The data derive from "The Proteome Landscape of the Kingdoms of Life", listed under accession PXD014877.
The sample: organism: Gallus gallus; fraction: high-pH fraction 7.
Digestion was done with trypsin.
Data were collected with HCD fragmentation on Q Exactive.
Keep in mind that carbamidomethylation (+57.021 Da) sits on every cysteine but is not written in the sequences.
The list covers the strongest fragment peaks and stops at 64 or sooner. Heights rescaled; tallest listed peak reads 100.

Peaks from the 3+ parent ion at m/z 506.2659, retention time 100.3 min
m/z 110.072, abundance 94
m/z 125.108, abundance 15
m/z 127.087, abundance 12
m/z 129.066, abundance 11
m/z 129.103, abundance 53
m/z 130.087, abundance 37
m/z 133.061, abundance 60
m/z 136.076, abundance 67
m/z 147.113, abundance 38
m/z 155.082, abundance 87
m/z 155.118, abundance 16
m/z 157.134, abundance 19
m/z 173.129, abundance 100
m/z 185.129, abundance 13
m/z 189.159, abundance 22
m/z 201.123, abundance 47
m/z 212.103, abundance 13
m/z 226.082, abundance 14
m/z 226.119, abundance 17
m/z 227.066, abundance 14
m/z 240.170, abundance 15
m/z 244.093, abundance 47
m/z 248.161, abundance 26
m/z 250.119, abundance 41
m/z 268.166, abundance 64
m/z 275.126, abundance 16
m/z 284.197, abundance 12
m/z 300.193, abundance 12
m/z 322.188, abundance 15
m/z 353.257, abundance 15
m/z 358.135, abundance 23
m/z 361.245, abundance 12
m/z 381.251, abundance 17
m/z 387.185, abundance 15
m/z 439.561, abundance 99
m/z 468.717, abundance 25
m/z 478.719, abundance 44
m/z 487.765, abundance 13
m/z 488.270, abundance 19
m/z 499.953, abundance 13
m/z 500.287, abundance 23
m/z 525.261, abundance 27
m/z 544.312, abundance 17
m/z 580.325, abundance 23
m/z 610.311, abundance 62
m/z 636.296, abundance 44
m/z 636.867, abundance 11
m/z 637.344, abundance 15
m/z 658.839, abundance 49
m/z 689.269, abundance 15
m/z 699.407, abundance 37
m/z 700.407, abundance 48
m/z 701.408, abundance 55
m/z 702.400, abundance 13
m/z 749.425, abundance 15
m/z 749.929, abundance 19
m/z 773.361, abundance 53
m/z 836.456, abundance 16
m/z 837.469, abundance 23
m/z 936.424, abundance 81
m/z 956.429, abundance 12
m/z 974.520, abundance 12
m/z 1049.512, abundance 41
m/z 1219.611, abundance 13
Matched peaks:
mz,ion
110.072,Imm-H
127.087,PG-CO internal
129.103,y1-H2O
130.087,y1-NH3
136.076,Imm-Y
147.113,y1
155.082,PG internal
173.129,a2
201.123,b2
248.161,y2
268.166,PGI internal
284.197,GII internal
361.245,y3
381.251,PGII internal
387.185,y6 2+
439.561,y11 3+
468.717,y7 2+
525.261,y8 2+
544.312,PGIIY internal
610.311,y10 2+
636.296,y5
658.839,y11 2+
773.361,y6
936.424,y7
1049.512,y8
1219.611,y10
Best candidate: LSPGIIYHCDLTK
Probability correct: 99%
Modifications: only the fixed ones | Molecular formula: C68H109N17O20S | Explained intensity: 59% | Observed mass: 1515.776 Da | Peptide ends: one end was not made by the enzyme | Order not shown by the fragments: L1-S2, G4-I5, C9-D10